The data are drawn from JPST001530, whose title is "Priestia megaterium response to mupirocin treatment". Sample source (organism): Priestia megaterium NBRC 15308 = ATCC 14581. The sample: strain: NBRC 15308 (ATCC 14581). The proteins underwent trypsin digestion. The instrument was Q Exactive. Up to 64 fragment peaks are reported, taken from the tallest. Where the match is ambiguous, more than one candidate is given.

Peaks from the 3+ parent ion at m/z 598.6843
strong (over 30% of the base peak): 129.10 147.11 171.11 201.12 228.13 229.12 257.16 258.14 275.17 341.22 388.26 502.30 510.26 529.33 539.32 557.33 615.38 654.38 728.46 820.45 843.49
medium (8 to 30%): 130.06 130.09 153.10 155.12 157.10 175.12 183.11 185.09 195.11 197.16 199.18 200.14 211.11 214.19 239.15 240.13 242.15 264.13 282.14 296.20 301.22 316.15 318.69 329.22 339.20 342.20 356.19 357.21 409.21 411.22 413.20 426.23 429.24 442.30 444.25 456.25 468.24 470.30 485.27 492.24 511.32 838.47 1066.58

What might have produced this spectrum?
KIDISPPSLDILNIQK
Assignment confidence: 99%
Runners-up: none in contention

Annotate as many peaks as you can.
129.10 y1-18; 130.09 y1-17; 147.11 y1; 157.10 int. SP-28; 183.11 int. IS-18; 185.09 int. SP; 195.11 int. PP; 200.14 int. LN-28; 201.12 int. IS; 214.19 a2; 228.13 int. LN; 229.12 int. ID; 242.15 int. IQ; 257.16 y2-18; 258.14 y2-17; 264.13 int. SPP-18; 275.17 y2; 282.14 int. SPP; 316.15 int. DIS; 318.69 b6-18^2; 329.22 a3; 339.20 b3-18; 341.22 int. ILN; 342.20 int. IDI; 356.19 int. NIQ; 357.21 b3; 388.26 y3; 411.22 b8-17^2; 413.20 int. DISP; 442.30 a4; 456.25 int. DILN; 470.30 b4; 485.27 y4-17; 502.30 y4; 510.26 int. PPSLD; 529.33 a5; 539.32 b5-18; 557.33 b5; 615.38 y5; 654.38 b6; 728.46 y6; 820.45 b8-18; 843.49 y7; 1066.58 b10